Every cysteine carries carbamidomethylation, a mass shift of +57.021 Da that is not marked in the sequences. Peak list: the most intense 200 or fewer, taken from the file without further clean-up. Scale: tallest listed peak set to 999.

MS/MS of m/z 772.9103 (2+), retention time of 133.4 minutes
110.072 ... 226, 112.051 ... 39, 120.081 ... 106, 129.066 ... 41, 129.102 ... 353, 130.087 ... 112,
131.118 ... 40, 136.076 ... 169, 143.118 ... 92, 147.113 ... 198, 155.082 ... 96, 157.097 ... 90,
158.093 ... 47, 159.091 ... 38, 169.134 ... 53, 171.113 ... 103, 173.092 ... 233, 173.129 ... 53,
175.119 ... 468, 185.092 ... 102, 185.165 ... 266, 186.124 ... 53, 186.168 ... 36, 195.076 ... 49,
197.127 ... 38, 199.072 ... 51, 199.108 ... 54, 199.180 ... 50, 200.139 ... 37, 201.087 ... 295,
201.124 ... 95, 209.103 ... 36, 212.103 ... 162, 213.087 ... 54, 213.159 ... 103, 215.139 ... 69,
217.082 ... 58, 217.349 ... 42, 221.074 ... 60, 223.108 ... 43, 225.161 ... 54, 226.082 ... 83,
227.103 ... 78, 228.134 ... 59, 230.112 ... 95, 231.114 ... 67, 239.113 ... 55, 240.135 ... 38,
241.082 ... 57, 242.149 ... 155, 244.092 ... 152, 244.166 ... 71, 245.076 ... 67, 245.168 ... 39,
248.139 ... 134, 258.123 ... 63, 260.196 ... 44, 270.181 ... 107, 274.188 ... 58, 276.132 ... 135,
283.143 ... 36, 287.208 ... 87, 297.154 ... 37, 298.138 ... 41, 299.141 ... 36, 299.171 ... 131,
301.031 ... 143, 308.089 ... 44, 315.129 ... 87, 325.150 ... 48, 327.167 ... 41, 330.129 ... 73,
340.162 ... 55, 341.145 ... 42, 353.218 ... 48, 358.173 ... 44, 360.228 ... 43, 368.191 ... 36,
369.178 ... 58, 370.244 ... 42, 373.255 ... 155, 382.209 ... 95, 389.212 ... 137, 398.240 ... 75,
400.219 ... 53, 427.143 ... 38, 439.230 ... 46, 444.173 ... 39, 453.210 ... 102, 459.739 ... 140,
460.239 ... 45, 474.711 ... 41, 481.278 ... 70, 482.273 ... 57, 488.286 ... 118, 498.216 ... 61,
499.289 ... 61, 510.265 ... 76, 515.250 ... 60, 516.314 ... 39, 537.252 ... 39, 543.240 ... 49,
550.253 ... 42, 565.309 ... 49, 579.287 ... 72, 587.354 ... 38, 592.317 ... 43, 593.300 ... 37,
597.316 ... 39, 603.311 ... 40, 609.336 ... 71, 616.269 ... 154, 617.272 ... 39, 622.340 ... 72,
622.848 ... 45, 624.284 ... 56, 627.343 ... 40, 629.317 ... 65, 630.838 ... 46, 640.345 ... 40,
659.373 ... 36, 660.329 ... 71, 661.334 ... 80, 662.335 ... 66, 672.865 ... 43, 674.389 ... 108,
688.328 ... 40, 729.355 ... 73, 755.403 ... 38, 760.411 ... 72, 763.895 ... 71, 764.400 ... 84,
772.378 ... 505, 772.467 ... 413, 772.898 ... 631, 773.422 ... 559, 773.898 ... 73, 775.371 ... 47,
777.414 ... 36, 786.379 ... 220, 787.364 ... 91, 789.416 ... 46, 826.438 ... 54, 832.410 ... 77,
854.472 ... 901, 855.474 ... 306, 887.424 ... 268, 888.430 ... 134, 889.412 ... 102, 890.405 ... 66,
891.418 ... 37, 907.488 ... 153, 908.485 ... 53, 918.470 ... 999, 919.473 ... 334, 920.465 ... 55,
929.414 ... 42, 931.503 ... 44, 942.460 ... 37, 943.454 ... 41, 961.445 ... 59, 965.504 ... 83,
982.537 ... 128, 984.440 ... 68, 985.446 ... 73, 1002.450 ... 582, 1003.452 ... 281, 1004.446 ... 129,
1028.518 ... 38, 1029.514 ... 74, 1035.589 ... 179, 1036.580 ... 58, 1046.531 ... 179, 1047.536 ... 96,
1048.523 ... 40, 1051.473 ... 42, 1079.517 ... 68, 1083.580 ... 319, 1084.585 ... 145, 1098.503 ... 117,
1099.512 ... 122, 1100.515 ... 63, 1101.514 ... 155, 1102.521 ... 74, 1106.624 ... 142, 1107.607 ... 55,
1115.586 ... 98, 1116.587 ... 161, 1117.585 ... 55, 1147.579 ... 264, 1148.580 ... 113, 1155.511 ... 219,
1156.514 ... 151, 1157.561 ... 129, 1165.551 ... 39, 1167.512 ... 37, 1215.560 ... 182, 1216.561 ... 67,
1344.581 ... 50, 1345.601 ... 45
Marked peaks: 175.12 (y1 +R), 274.19 (y2 +V), 373.26 (y3 +V), 488.29 (y4 +D), 587.35 (y5 +V), 674.39 (y6 +S), 918.47 (y8 +PM[Oxidation]), 459.74 (y8²⁺), 1046.53 (y9 +Q), 1147.58 (y10 +T), 157.10 (b2 +VG), 270.18 (b3 +L), 398.24 (b4 +Q), 499.29 (b5 +T), 627.34 (b6 +Q), 158.09 (y1-NH3), 854.47 (y8-CH4SO), 982.54 (y9-CH4SO), 1028.52 (y9-H2O), 1029.51 (y9-NH3), 515.25 (y9-NH3²⁺), 1083.58 (y10-CH4SO), 629.32 (y11-H2O²⁺), 481.28 (b5-H2O), 609.34 (b6-H2O), 129.10 (a2), 370.24 (a4), 763.90 (p-H2O²⁺), 764.40 (p-NH3²⁺), 299.17 (internal GLQ), 327.17 (internal TQP), 340.16 (internal QTQ-H2O), 358.17 (internal QTQ), 400.22 (internal GLQT), 460.24 (y8²⁺ M+1), 855.47 (y8-CH4SO M+1), 919.47 (y8 M+1), 1047.54 (y9 M+1), 1084.59 (y10-CH4SO M+1), 1148.58 (y10 M+1)
Leading candidate: VGLQTQPM[Oxidation]SVDVVR [0.99]
Chemical formula: C65H113N19O22S
Calculated mass: 1543.8028 Da
Precursor error: +2.1 ppm
Matched intensity: 30%
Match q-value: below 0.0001
Protein: Ankyrin-2b isoform X1 (ank2b, A0A8M9QGU1)
Residues: 1233-1246
Protein's organism: Danio rerio
Likely co-fragmented peptide: AEENVDTGLYYDR [z=2] - 201.09 (b2), 330.13 (b3), 444.17 (b4), 453.21 (y3), 543.24 (b5), 616.27 (y4), 729.36 (y5), 786.38 (y6), 887.42 (y7), 1002.45 (y8), 1215.56 (y10)

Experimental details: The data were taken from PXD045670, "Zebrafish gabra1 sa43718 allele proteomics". Organism(s): Danio rerio. Recorded for this sample: material: whole brain homogenate. The peptides result from digestion with trypsin. Acquisition instrument: Q Exactive.